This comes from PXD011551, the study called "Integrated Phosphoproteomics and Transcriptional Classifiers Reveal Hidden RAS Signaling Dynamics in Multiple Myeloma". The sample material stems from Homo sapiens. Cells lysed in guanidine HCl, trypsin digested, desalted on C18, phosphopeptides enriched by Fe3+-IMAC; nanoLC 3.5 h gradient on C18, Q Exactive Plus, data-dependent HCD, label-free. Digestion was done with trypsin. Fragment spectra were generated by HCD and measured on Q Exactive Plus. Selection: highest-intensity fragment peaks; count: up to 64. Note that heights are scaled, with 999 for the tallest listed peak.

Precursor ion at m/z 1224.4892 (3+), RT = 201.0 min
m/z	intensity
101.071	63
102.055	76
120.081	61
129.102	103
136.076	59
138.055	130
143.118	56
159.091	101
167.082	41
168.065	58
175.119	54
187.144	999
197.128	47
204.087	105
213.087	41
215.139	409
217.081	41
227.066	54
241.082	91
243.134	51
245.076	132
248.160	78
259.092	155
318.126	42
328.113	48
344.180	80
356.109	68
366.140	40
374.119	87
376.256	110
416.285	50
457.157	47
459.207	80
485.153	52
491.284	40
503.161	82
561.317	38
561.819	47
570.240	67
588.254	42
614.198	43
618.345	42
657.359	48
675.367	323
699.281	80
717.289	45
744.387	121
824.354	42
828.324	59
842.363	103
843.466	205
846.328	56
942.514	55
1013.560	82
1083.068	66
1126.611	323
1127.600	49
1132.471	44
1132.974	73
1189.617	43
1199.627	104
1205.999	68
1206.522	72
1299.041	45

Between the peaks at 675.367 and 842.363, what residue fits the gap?
Gap: 166.996 | Match: serine (S) with phosphorylation | Residue mass: 166.998

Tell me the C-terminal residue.
Lysine, K.

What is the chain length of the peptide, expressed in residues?
Peptide length = 31 residues.

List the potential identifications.
- TLEDEEEMWFNTDEDDMEDGEAVVS[+79.9663]PSDKTK - 98%

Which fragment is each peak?
248.160 [y2+], 376.256 [y3+], 491.284 [y4+], 675.367 [y6+], 842.363 [y7+], 215.139 [b2+], 344.180 [b3+], 459.207 [b4+], 588.254 [b5+], 717.289 [b6+], 846.328 [b7+], 129.102 [y1-H2O+], 657.359 [y6-H2O+], 744.387 [y7-H3PO4+], 824.354 [y7-H2O+], 843.466 [y8-H3PO4+], 942.514 [y9-H3PO4+], 1013.560 [y10-H3PO4+], 1199.627 [y12-H3PO4+], 1132.471 [y21-H3PO4++], 1205.999 [y22-H3PO4++], 1299.041 [y23-H3PO4++], 197.128 [b2-H2O+], 570.240 [b5-H2O+], 699.281 [b6-H2O+], 828.324 [b7-H2O+], 187.144 [a2+], 217.081 [int TD], 227.066 [int ED-H2O], 241.082 [int EE-H2O], 243.134 [int LE], 245.076 [int ED], 259.092 [int EE], 318.126 [int MW], 356.109 [int EDE-H2O], 366.140 [int VVS[+79.9663]], 374.119 [int EDE], 503.161 [int EDEE], 102.055 [imm. E], 120.081 [imm. F], 159.091 [imm. W], 1132.974 [y21-H3PO4++ 13C]

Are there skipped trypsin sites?
1; cleavage was missed after K29.

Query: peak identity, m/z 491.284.
At m/z 491.284 the ion is y4+, which denotes the last 4 residues (DKTK), charge 1+.

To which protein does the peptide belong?
Serine/threonine-protein phosphatase 4 regulatory subunit 3A (PPP4R3A, Q6IN85), residues 674 to 704.

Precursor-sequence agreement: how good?
The error is +2.2 ppm, given a calculated m/z of 1224.4865.